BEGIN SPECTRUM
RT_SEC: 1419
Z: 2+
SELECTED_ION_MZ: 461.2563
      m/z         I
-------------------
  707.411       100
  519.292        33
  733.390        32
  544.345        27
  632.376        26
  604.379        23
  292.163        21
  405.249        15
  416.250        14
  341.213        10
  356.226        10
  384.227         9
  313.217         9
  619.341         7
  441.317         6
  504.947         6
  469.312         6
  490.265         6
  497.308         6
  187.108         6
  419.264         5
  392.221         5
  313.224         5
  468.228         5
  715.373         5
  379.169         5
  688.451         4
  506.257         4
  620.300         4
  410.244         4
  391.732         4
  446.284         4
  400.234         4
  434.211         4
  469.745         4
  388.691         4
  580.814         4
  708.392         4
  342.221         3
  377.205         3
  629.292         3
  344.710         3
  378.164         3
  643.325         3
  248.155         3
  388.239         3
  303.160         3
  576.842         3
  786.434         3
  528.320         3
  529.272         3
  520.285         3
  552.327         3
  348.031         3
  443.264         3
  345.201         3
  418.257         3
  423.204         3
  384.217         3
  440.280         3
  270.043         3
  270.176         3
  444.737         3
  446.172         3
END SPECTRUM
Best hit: DVYKIGGIG - 99%
Modifications: none
Chemical formula: C42H68N10O13
Calculated monoisotopic mass: 920.4967 Da
Backbone bonds with an ion: 5 of 8
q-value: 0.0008
Residues the ladder does not order: D1-V2, I8-G9
Peak identities: y7 at 707.411, b7 at 733.390, y6 at 544.345, internal YKI at 405.249, y5 at 416.250, internal KIGG at 356.226, b5 at 619.341, a2 at 187.108, b7-H2O at 715.373, b4 at 506.257, b3 at 378.164, y4 at 303.160

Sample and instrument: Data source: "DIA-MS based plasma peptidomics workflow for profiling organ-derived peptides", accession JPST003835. Organism(s): Mus musculus. Recorded for this sample: material: pancreas; extract: endogenous peptide extract. Data were acquired on peptides that had not been treated with a protease. Recorded on timsTOF HT.